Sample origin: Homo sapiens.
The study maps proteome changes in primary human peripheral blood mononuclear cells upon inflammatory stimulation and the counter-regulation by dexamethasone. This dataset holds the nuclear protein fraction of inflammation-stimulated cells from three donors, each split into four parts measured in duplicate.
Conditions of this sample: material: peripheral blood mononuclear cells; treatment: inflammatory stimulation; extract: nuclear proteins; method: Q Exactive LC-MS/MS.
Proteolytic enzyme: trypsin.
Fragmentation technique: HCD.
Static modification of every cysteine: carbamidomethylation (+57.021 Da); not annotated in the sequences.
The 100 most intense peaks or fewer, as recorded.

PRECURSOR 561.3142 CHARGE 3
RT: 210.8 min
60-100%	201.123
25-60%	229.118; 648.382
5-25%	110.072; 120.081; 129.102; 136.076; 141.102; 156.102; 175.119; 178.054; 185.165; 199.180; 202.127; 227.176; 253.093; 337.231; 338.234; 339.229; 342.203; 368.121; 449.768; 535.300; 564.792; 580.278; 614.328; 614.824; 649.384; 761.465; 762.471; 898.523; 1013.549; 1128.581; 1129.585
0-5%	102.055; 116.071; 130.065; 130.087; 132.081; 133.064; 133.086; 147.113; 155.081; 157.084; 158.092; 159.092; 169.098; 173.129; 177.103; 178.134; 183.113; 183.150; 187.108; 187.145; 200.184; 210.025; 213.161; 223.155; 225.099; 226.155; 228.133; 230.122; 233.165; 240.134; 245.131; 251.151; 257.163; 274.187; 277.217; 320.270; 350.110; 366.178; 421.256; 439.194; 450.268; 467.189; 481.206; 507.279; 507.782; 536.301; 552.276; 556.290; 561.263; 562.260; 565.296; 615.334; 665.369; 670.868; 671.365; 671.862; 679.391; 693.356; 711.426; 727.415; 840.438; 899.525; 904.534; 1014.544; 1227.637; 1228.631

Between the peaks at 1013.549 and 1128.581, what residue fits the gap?
gap=115.032; residue=asparagine (N) with deamidation; residue mass=115.027

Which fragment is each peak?
* 175.119 = y1
* 274.187 = y2
* 421.256 = y3
* 535.300 = y4
* 648.382 = y5
* 761.465 = y6
* 898.523 = y7
* 449.768 = y7++
* 1013.549 = y8
* 507.279 = y8++
* 1128.581 = y9
* 564.792 = y9++
* 1227.637 = y10
* 614.328 = y10++
* 670.868 = y11++
* 727.415 = y12++
* 229.118 = b2
* 342.203 = b3
* 158.092 = y1-NH3
* 257.163 = y2-NH3
* 201.123 = a2
* 185.165 = internal LV-CO
* 199.180 = internal IL-CO
* 213.161 = internal LV
* 223.155 = internal HL-CO
* 225.099 = internal DH-CO
* 227.176 = internal IL
* 228.133 = internal LN
* 251.151 = internal HL
* 253.093 = internal DH
* 366.178 = internal DHL
* 368.121 = internal N[+0.9840]DH
* 467.189 = internal VN[+0.9840]DH
* 481.206 = internal N[+0.9840]DHL
* 110.072 = immonium H
* 120.081 = immonium F
* 200.184 = internal IL-CO 13C
* 202.127 = a2 13C
* 230.122 = b2 13C
* 450.268 = y7++ 13C
* 507.782 = y8++ 13C
* 536.301 = y4 13C
* 565.296 = y9++ 13C
* 614.824 = y10++ 13C
* 649.384 = y5 13C
* 671.365 = y11++ 13C
* 671.862 = y11++ 13C2
* 762.471 = y6 13C
* 899.525 = y7 13C
* 1014.544 = y8 13C
* 1129.585 = y9 13C
* 1228.631 = y10 13C

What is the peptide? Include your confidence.
DILLVN[+0.9840]DHLLNFVR
Confidence: almost certain, 99%
Alternatives: n/a